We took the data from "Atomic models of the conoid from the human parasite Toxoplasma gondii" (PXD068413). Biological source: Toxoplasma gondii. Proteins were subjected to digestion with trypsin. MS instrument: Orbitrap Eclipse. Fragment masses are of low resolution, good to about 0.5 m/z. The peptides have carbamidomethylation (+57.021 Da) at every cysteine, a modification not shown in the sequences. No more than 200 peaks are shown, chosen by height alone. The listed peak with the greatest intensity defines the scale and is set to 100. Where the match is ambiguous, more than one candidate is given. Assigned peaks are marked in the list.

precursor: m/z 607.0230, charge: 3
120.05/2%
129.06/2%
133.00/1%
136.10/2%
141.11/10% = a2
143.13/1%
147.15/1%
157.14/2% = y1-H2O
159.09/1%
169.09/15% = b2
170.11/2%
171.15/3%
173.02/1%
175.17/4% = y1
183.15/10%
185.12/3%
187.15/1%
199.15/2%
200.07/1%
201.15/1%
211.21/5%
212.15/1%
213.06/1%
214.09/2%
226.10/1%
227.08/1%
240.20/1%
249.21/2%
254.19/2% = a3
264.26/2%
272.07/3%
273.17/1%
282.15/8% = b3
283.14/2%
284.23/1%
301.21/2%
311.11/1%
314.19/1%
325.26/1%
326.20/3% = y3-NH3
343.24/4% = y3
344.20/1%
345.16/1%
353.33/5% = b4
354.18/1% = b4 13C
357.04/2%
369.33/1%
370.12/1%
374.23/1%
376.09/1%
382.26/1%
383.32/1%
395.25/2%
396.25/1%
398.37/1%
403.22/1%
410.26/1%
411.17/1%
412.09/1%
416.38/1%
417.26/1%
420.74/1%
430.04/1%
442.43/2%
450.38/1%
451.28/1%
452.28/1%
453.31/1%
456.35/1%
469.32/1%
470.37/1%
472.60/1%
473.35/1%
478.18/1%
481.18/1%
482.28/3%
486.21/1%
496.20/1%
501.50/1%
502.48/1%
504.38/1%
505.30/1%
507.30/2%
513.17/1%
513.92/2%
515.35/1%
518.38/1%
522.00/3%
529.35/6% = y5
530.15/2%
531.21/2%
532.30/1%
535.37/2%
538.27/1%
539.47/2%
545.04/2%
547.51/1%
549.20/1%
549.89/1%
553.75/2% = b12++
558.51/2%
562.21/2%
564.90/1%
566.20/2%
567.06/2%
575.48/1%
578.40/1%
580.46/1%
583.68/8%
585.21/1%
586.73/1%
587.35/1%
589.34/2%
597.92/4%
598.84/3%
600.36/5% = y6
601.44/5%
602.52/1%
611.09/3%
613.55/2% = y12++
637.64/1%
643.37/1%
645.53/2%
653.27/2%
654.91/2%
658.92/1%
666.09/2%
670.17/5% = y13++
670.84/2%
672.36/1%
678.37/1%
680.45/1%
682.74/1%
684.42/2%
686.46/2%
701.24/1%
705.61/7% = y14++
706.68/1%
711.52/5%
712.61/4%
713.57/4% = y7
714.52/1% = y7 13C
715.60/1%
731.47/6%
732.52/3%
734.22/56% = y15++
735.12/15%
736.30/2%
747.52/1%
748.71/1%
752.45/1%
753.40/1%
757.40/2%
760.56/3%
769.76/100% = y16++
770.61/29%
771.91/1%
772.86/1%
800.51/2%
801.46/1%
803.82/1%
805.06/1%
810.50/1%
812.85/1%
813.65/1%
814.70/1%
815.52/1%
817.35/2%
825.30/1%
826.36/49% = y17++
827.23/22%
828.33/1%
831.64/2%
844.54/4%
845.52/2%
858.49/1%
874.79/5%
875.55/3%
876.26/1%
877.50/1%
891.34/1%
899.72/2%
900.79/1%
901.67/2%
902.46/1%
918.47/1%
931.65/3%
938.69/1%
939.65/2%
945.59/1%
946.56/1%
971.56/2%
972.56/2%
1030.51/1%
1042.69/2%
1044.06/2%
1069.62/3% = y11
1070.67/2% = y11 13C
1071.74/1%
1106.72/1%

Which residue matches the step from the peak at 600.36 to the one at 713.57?
The residue mass of leucine or isoleucine (L/I) is 113.08, which matches the gap of 113.21.

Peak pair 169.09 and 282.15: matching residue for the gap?
The spacing of 113.06 matches leucine or isoleucine (L/I), whose residue mass is 113.08.

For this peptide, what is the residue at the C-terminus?
Arginine, written R.

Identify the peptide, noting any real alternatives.
APIAGALRPATSLASVPAR
How sure: 99%
Runners-up: none in contention

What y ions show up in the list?
y1, y3, y5, y6, y7, y11, y12, y13, y14, y15, y16 and y17.

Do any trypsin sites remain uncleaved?
None present.

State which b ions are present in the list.
b2, b3, b4 and b12.